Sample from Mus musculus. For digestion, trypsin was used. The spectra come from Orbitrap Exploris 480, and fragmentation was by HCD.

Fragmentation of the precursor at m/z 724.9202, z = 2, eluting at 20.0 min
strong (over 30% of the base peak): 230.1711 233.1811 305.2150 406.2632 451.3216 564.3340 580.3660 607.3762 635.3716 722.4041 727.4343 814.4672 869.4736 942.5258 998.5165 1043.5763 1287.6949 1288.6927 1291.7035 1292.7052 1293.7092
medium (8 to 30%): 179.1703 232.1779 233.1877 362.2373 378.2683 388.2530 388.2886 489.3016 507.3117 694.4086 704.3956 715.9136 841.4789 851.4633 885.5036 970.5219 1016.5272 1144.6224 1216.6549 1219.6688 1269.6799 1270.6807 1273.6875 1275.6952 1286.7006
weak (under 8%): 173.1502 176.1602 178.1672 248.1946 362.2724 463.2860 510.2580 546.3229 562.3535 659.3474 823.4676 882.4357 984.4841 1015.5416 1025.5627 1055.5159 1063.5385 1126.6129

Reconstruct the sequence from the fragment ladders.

The precursor at m/z 724.9202, charge 2+, has a neutral mass of 1447.826 Da.

y ladder, read from the C-terminal end, beginning with water plus a proton (19.018):
y1 451.3216: +432.3038 = K(+304.21)
y2 580.3660: +129.0444 = E
y3 727.4343: +147.0683 = F
y4 814.4672: +87.0329 = S
y5 885.5036: +71.0364 = A
y6 942.5258: +57.0222 = G
y7 1043.5763: +101.0505 = T
Gap between the last y ion and the whole peptide (MH+): 405.26 = T with the terminal +304.21

b ladder as read from the N-terminus, with a proton (1.007) as the base:
b1 406.2632: +405.2559 = T with the terminal +304.21
b2 507.3117: +101.0485 = T
b3 564.3340: +57.0223 = G
b4 635.3716: +71.0376 = A
b5 722.4041: +87.0325 = S
b6 869.4736: +147.0695 = F
b7 998.5165: +129.0429 = E
From the final b ion to the whole peptide (MH+ minus water): 432.31 = K(+304.21)

The matched sequence, [TMTpro]-TTGASFEK[TMTpro], has a theoretical mass of 1447.817 Da.

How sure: 99%
Identified fragments: y1 (451.3216) | y2 (580.3660) | y3 (727.4343) | y4 (814.4672) | y5 (885.5036) | y6 (942.5258) | y7 (1043.5763) | b1 (406.2632) | b2 (507.3117) | b3 (564.3340) | b4 (635.3716) | b5 (722.4041) | b6 (869.4736) | b7 (998.5165) | y2-H2O (562.3535) | y7-H2O (1025.5627) | b2-H2O (489.3016) | b3-H2O (546.3229) | b5-H2O (704.3956) | b6-H2O (851.4633) | a1 (378.2683) | a4 (607.3762) | a5 (694.4086) | a6 (841.4789) | a7 (970.5219) | precursor-H2O(2+) (715.9136) | cleaved tag (305.2150)